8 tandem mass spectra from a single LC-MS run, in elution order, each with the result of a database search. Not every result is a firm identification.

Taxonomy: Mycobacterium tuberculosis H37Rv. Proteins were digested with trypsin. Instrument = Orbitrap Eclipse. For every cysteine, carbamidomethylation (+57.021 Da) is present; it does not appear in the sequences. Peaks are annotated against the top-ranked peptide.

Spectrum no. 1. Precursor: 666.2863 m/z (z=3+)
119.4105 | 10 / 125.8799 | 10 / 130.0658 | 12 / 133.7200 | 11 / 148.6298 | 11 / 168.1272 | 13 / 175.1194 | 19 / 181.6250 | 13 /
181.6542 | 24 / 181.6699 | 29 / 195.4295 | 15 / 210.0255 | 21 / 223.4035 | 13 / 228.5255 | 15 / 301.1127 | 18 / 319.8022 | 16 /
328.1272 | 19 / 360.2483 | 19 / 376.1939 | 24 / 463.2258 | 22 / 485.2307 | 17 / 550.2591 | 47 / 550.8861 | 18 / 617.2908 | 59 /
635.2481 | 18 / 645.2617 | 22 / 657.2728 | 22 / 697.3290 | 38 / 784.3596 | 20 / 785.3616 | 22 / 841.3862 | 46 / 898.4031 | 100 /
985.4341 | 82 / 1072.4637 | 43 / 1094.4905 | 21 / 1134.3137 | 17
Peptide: no confident match

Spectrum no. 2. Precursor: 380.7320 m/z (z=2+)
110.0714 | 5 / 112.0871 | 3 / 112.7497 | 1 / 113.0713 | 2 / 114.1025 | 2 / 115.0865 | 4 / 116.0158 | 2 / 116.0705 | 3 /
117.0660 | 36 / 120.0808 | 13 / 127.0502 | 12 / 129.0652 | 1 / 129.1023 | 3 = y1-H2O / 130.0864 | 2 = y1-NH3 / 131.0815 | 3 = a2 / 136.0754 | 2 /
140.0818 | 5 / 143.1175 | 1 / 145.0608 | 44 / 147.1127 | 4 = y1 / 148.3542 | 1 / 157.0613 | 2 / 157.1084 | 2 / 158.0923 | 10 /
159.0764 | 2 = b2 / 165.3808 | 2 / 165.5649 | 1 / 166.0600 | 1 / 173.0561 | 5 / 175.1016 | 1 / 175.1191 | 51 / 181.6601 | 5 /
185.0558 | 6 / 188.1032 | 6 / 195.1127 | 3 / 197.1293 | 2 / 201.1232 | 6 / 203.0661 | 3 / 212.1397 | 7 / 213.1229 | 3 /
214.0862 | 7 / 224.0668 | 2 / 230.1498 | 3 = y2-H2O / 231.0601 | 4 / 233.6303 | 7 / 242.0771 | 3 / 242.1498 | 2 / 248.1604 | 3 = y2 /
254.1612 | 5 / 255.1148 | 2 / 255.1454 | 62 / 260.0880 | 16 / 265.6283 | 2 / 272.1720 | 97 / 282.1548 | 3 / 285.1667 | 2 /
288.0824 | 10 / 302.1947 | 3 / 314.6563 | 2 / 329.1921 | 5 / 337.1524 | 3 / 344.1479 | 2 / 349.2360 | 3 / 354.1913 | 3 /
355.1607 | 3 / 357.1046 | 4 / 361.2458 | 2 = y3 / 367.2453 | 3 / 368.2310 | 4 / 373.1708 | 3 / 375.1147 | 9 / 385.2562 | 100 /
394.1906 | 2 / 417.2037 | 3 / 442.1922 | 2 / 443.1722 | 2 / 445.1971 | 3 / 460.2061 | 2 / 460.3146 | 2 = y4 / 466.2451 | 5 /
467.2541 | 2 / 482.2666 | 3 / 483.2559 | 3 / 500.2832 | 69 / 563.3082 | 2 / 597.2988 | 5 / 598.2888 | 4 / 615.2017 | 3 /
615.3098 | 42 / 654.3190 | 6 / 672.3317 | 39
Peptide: ASAAVITK - 45%

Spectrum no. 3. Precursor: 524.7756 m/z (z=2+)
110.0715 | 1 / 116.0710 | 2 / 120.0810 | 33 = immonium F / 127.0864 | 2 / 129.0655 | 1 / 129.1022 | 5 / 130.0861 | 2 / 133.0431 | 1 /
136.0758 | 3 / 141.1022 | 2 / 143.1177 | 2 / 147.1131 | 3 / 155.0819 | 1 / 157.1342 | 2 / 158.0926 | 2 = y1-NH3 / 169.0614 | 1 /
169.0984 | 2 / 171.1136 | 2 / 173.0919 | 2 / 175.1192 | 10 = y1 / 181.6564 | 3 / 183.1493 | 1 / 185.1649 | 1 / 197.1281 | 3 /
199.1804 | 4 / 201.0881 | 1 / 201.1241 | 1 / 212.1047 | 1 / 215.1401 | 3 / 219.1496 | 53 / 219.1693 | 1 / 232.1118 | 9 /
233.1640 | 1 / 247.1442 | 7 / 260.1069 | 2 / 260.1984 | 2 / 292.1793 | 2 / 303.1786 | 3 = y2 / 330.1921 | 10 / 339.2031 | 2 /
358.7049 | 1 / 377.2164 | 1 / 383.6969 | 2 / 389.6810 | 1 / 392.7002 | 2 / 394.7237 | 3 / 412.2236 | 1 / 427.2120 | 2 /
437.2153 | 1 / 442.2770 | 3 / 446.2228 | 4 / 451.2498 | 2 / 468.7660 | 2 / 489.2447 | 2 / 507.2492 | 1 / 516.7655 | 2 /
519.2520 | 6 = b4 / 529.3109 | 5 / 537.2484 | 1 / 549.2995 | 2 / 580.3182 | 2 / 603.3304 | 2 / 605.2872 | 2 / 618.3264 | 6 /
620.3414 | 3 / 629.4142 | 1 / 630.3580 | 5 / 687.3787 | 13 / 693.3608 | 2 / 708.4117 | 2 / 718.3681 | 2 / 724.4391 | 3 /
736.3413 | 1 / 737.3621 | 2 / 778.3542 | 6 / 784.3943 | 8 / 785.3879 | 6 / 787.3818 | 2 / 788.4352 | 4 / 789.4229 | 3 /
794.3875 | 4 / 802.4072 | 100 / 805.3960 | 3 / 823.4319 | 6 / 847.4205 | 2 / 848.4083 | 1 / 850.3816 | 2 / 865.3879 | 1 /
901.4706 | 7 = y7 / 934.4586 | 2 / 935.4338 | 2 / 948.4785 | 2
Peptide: FELELNQR - 30%

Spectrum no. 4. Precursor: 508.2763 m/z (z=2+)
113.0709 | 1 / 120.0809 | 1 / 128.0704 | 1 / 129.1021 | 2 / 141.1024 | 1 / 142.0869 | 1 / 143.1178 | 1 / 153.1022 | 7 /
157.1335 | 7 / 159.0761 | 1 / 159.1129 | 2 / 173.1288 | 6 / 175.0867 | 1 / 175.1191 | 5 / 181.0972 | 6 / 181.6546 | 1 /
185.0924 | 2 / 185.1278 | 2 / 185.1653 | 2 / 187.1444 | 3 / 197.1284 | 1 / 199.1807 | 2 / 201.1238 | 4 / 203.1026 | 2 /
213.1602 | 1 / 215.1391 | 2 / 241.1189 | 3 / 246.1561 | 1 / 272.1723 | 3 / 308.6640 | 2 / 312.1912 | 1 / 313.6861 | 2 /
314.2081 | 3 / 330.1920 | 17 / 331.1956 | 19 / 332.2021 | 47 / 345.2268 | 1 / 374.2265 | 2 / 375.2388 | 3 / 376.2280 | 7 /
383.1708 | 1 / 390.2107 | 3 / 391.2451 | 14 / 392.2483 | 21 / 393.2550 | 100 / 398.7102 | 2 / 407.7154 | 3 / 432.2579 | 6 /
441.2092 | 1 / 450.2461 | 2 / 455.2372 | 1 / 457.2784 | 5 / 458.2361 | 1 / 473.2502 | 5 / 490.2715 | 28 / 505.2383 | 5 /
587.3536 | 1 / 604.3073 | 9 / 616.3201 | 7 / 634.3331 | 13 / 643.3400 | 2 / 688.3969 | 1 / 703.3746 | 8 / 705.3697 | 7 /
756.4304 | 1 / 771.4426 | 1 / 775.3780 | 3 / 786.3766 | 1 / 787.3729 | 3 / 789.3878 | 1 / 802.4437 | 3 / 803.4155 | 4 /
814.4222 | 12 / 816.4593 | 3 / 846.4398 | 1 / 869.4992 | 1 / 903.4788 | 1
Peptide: no confident match

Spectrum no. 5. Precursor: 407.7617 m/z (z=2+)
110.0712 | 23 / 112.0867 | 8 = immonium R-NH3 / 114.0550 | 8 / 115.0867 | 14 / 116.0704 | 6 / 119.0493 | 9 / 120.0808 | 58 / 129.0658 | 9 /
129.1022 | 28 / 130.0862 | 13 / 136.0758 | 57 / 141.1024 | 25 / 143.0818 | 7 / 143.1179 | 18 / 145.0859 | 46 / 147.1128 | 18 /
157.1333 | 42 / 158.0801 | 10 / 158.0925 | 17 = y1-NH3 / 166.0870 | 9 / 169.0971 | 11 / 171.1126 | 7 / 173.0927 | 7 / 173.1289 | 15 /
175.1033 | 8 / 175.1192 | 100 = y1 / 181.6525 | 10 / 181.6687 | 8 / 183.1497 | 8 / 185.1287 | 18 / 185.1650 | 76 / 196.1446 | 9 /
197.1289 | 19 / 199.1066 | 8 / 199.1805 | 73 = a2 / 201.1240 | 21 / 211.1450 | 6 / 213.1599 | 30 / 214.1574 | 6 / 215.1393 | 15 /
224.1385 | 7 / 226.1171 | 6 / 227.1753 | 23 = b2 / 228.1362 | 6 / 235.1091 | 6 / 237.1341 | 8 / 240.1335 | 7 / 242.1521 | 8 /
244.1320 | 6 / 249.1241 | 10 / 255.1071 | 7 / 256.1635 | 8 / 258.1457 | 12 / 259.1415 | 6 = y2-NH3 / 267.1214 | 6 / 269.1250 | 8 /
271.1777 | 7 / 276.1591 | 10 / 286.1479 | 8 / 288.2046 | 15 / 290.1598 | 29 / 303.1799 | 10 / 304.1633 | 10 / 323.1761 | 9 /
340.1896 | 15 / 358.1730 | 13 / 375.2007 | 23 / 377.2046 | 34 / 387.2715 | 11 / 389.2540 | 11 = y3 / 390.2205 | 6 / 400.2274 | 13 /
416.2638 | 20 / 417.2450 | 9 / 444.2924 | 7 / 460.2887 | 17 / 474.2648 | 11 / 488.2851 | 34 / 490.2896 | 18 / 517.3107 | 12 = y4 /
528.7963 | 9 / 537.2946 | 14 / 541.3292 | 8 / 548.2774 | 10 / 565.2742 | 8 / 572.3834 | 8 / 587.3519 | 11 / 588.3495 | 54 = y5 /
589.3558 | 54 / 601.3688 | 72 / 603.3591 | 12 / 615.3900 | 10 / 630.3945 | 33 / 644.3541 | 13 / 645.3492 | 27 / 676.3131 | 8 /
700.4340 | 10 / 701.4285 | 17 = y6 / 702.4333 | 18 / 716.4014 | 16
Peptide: LLAQLTR - 50% / IALTQIR - 25%
Another sequence also explains some of the peaks.
Likely co-fragmented peptide: LVIIAER (2+, m/z 407.26): b2 213.1599, y2 304.1633, y3 375.2007, y4 488.2851, y5 601.3688, y6 700.4340

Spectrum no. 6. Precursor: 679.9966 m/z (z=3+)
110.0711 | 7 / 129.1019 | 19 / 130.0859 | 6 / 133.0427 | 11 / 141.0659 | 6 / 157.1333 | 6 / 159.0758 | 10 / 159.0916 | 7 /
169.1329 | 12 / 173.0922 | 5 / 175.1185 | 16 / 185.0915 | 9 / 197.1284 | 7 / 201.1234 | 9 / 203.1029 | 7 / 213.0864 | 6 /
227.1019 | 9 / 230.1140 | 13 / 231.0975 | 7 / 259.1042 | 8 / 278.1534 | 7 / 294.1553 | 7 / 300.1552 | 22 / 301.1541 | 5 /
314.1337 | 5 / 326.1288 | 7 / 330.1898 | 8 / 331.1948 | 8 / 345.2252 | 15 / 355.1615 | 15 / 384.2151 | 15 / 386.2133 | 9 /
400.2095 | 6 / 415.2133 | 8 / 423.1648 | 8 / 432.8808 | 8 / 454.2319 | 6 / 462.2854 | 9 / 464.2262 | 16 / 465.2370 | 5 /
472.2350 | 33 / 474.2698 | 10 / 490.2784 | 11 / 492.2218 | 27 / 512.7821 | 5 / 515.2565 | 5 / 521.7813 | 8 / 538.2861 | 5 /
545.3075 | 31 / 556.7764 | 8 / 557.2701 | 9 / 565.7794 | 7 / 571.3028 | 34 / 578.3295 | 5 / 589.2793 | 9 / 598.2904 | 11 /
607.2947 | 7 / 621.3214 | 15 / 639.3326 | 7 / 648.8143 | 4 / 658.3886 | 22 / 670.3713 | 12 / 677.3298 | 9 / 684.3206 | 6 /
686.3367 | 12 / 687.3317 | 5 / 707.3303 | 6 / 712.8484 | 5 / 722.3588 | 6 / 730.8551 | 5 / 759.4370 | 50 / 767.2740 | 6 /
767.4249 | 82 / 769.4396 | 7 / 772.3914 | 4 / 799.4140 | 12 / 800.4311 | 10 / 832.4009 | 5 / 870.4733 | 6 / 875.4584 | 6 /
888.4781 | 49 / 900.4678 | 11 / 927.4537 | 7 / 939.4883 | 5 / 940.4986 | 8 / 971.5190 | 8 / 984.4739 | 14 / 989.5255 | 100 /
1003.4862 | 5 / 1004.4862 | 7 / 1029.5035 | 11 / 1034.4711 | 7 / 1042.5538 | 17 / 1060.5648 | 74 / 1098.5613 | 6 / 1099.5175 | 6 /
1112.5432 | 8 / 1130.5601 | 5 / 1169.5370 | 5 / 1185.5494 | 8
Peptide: no confident match
Some peaks fit a peptide that may have been co-isolated: PEQHPPITETTTGAASNGCPVVGHMK (4+, m/z 679.83): b2 227.1019, y2 278.1534, b3 355.1615, y3 415.2133, y4 472.2350, b4 492.2218, y5 571.3028, y6 670.3713, y7 767.4249, b7 799.4140, y8 927.4537, y9 984.4739, b9 1029.5035, y11 1185.5494

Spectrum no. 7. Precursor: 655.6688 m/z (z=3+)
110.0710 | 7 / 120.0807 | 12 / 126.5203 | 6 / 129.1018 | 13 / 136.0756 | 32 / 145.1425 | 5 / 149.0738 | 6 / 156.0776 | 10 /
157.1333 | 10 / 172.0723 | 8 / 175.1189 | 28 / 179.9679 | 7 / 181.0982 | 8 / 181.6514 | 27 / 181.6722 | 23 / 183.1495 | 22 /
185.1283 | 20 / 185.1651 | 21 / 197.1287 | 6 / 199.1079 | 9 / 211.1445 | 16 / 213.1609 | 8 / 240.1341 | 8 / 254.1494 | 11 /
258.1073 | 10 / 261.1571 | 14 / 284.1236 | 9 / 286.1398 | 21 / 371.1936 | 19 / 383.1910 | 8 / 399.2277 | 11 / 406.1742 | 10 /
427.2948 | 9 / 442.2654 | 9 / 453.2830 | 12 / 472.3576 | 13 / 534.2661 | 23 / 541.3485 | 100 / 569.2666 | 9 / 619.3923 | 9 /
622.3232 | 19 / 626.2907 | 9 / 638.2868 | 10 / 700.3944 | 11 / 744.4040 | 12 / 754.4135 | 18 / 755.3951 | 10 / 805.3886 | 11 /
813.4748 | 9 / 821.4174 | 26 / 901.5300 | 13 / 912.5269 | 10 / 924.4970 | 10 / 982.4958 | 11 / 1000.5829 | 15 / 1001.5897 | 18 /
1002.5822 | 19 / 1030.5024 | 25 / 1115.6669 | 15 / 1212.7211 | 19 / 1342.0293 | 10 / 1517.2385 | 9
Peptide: unidentified
Some peaks fit a peptide that may have been co-isolated: KGGQYPIGGDGIAQDFVGGK (3+, m/z 655.34): y3 261.1571, b5 534.2661, y6 622.3232, b7 744.4040, y8 821.4174

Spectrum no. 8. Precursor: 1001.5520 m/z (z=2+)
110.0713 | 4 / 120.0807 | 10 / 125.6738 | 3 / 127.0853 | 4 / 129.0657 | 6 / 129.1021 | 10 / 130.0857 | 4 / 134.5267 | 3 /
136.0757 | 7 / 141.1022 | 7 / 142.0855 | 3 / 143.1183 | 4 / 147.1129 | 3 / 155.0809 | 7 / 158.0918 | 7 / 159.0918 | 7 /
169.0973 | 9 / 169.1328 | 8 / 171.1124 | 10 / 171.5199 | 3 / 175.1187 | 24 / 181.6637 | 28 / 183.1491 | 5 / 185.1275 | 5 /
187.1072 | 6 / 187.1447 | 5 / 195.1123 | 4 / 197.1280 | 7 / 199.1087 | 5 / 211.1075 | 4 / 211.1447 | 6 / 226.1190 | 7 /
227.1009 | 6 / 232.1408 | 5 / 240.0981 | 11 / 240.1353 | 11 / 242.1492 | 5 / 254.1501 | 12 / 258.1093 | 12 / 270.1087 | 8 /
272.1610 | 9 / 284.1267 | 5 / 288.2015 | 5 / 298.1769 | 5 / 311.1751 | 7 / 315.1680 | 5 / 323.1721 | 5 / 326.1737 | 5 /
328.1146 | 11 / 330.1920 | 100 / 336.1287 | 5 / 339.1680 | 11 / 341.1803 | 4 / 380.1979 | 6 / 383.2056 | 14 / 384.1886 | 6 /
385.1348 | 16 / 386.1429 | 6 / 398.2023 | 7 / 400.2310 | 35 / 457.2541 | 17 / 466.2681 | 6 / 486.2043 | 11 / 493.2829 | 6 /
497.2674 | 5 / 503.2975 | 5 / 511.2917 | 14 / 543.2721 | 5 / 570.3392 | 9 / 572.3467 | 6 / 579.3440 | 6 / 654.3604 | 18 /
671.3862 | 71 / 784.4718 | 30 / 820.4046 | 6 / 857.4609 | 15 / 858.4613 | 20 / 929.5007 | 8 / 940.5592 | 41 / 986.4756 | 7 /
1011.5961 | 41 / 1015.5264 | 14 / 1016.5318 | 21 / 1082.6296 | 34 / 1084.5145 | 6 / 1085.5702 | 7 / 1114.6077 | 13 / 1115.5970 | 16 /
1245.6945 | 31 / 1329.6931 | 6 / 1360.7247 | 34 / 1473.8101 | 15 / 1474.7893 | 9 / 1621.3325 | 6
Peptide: unassigned
Some peaks fit a peptide that may have been co-isolated: EQVM[Oxidation]LKEEVGPDDIADVVSAWTGIPAGR (3+, m/z 1000.17): y1 175.1187, y2 232.1408, b2 258.1093, y4 400.2310, y6 570.3392, y7 671.3862, y8 857.4609, y10 1015.5264, y11 1114.6077